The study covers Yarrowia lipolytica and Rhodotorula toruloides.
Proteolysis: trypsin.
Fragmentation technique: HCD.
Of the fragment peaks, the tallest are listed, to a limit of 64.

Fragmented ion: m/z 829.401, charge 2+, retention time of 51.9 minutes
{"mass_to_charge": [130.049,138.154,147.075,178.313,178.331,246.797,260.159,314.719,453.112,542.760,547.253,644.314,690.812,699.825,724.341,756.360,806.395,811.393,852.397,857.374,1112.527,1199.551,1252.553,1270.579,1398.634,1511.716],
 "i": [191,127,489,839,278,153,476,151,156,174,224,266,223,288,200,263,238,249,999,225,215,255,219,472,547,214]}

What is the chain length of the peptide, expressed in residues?
Its length is 14 residues.

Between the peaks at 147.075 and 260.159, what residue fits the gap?
The distance between the peaks is 113.084, which fits the residue mass of leucine or isoleucine (L/I), 113.084.

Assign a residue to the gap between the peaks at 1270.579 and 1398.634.
The match is glutamine (Q): gap 128.055, residue mass 128.059.

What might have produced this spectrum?
NPVEHFQPYSAQLQ (prob. 99%)

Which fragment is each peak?
147.075 y1, 260.159 y2, 806.395 y7, 724.341 b6, 852.397 b7, 1112.527 b9, 1199.551 b10, 1270.579 b11, 1398.634 b12, 699.825 b12++, 1511.716 b13, 756.360 b13++, 130.049 y1-NH3, 1252.553 b11-H2O, 690.812 b12-H2O++, 547.253 internal PYSAQ

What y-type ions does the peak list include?
y1, y2 and y7.

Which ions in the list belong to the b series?
b6, b7, b9, b10, b11, b12 and b13.

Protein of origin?
RHTO0S02e02344g1_1 (RHTO0S_02e02344g, A0A061AFX6, Rhodotorula toruloides), residues 60 to 73 (not unique: other genes encoding it, 2).

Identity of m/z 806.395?
m/z: 806.395 | Ion: y7 | Description: the last 7 residues (PYSAQLQ), charge 1+